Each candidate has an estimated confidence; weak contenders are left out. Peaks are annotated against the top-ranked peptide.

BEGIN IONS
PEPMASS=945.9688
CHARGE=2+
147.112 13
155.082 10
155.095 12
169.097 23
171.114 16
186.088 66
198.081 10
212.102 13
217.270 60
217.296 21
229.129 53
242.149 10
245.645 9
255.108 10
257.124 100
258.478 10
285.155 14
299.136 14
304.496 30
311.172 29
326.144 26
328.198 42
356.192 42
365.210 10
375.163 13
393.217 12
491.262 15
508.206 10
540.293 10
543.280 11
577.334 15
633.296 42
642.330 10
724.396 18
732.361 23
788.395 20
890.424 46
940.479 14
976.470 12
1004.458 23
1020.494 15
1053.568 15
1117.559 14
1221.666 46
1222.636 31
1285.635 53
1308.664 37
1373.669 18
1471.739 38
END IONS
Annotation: {"b4": 257.124, "b3": 186.088, "y11": 1285.635, "a4": 229.129, "a5": 328.198, "b5": 356.192, "y13-CH4SO": 1471.739, "y8": 1004.458, "y6": 788.395, "y5-CH4SO": 577.334, "int. GGAV": 285.155, "y9": 1117.559, "y8-CH4SO": 940.479, "y1": 147.112, "y3": 393.217, "y4": 540.293}
Putative peptide: AGGAVYSPALTDFTFM[Oxidation]VK
How sure: high, 99%
PTMs: oxidation on M16
Molecular formula: C87H131N19O26S
Calculated monoisotopic mass: 1889.9233 Da
Precursor mass error: -0.2 ppm
Intensity explained: 44%
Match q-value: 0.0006
Peptide ends: one end was not made by the enzyme
Order taken from the database: A1-G3, Y6-S7, P8-A9, T11-D12, F13-T14, M16-V17

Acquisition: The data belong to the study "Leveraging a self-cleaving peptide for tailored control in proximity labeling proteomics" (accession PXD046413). The sample was sourced from Homo sapiens. The sample: material: cells; extract: streptavidin pull-down of biotinylated proteins. Digestion: trypsin. Mass spectrometer used: Q Exactive HF. Fragments with a clear isotope pattern were recalculated as singly charged ions.